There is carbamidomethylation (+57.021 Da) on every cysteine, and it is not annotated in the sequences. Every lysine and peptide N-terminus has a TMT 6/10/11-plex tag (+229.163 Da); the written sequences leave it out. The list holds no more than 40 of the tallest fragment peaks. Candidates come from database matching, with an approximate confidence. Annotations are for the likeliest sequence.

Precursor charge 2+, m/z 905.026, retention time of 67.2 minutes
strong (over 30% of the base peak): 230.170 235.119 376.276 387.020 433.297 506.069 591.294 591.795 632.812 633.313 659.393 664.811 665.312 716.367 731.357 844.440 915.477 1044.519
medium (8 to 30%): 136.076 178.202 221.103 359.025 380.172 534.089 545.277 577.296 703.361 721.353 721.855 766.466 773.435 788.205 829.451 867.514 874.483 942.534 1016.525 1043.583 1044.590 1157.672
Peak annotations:
mz,ion
230.170,intact tag
716.367,b4
376.276,y1
829.451,b5
942.534,b6
867.514,y5
1043.583,b7
136.076,Imm-Y
766.466,y4
Sequence: IEEDLLTYNIK
Match confidence: 90%
Modifications: only the fixed ones; Elemental formula: C77[13C]8H139N15[15N]2O25; Backbone bonds with an ion: 5 of 10
Looks chimeric with: EEGWLAEHM[Oxidation]LILGITNPEGK [z=3] - y2 433.297, b3 545.277, y4 659.393, b4 731.357, y5 773.435, b5 844.440, y6 874.483, b6 915.477, b7 1044.519, y8 1044.590, y9 1157.672

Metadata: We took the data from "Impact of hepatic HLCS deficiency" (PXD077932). Sample: Mus musculus. Conditions of this sample: run type: fraction series; material: liver; genotype: Hlcs floxed; time: 24 h fasted; tmt mix: eGFP-injected control and iCre-injected Hlcs liver knockout; fraction: 3. Proteolysis was carried out with trypsin. Acquired on Orbitrap Fusion Lumos with HCD.